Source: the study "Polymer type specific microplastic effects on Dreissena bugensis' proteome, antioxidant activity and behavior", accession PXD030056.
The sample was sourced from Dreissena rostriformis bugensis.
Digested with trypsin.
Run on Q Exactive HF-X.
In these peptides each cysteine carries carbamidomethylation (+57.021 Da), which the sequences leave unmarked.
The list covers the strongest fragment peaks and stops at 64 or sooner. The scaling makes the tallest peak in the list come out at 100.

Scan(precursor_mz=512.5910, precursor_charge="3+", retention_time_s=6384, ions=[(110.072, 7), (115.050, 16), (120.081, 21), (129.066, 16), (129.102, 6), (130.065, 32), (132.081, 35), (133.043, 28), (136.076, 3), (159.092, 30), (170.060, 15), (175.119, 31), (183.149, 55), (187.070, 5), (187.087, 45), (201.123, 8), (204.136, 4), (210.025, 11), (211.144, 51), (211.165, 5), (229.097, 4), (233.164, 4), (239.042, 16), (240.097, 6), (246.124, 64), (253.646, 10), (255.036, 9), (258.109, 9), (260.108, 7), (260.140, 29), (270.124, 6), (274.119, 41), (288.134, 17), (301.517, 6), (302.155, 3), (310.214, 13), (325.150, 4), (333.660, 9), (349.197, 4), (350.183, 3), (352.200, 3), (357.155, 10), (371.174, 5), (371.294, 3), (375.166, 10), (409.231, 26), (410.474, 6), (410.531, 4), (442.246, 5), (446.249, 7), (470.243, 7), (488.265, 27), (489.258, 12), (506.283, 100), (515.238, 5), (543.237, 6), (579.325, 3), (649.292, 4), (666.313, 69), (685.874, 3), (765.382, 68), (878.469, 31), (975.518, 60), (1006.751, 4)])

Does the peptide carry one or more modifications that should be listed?
No, none.

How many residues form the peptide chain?
Peptide length = 12 residues.

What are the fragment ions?
175.12 y(1), 409.23 y(3), 506.28 y(4), 253.65 y(4)^2+, 666.31 y(5), 333.66 y(5)^2+, 765.38 y(6), 878.47 y(7), 975.52 y(8), 488.27 y(8)^2+, 274.12 b(2), 375.17 b(3), 489.26 y(4)-NH3, 649.29 y(5)-NH3, 325.15 y(5)-NH3^2+, 357.16 b(3)-H2O, 543.24 b(4)-H2O, 246.12 a(2), 183.15 internal-PL-CO, 211.14 internal-PL, 260.11 internal-VC, 260.14 internal-WT-CO, 270.12 internal-WT-H2O, 288.13 internal-WT, 310.21 internal-PLV, 470.24 internal-PLVC, 110.07 imm. H, 133.04 imm. C(cam), 159.09 imm. W

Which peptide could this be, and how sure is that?
SWTWPLVCPPHR
Conf.: 99%

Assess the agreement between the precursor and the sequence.
The theoretical value, m/z 512.5907, yields a relative error of +0.5 ppm.

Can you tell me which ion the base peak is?
Ion: y(4). m/z: 506.283. Corresponds to the last 4 residues (PPHR), charge 1+.

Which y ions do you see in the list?
y1, y3, y4, y5, y6, y7 and y8.